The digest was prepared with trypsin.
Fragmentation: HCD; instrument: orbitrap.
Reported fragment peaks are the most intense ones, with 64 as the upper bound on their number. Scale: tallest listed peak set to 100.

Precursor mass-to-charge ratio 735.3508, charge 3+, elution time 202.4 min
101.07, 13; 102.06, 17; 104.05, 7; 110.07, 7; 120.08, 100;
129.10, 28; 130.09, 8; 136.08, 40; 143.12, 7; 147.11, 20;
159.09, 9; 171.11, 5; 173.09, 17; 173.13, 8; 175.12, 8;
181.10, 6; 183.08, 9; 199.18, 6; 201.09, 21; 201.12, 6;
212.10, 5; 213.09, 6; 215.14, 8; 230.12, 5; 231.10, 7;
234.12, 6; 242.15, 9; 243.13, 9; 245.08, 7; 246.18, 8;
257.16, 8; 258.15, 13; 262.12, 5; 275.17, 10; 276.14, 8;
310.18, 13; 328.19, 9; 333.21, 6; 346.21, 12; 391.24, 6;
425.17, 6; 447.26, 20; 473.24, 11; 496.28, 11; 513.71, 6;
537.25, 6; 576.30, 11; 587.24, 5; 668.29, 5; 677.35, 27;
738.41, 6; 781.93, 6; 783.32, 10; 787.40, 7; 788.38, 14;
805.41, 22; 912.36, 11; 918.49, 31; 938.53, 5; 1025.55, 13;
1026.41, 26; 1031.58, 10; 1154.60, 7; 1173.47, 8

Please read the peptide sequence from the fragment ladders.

Neutral precursor mass: 2203.031 Da, from m/z 735.3508 at charge 3+.

y series | from C-terminus | start H2O + H+ (19.018):
y1 147.11: +128.09 = K
y2 275.17: +128.06 = Q
y3 346.21: +71.04 = A
y4 447.26: +101.05 = T
y5 576.30: +129.04 = E
y6 677.35: +101.05 = T
y7 805.41: +128.06 = Q
y8 918.49: +113.08 = L/I
y9 1031.58: +113.09 = L/I
Step from the final y ion to the whole peptide (MH+): 1172.46 = a gap of unknown composition

Start at 1.007 (a proton) and follow the b series from the N-terminus:
b2 276.14: +275.13 = a gap consistent with F + Q, or K + M(+15.99)
b4 537.25: +261.11 = a gap consistent with F + N
b5 668.29: +131.04 = M
b6 783.32: +115.03 = D
b7 912.36: +129.04 = E
b8 1026.41: +114.05 = N
b9 1173.47: +147.06 = F

Sequence with mass gaps: {275.13}{261.11}MDENFLLQTETAQK. Any L could be I.

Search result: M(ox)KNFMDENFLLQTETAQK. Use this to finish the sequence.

275.13 = M(ox)K (calculated 275.130)
261.11 = NF (calculated 261.111)
Whole peptide: calculated 2203.029 Da, measured 2203.031.

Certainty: 98%
Peak labels: [(101.07, "imm Q"), (102.06, "imm E"), (104.05, "imm M"), (120.08, "imm F"), (129.10, "y1-H2O+"), (130.09, "y1-NH3+"), (147.11, "y1+"), (173.09, "TA internal"), (212.10, "QT-H2O internal"), (213.09, "TE-H2O internal"), (230.12, "QT internal"), (231.10, "TE internal"), (234.12, "NF-CO internal"), (242.15, "LQ internal"), (245.08, "DE internal"), (257.16, "y2-H2O+"), (258.15, "y2-NH3+"), (262.12, "NF internal"), (275.17, "y2+"), (276.14, "b2+"), (346.21, "y3+"), (447.26, "y4+"), (513.71, "b8++"), (537.25, "b4+"), (576.30, "y5+"), (587.24, "b9++"), (668.29, "b5+"), (677.35, "y6+"), (783.32, "b6+"), (787.40, "y7-H2O+"), (788.38, "y7-NH3+"), (805.41, "y7+"), (912.36, "b7+"), (918.49, "y8+"), (1026.41, "b8+"), (1031.58, "y9+"), (1173.47, "b9+")]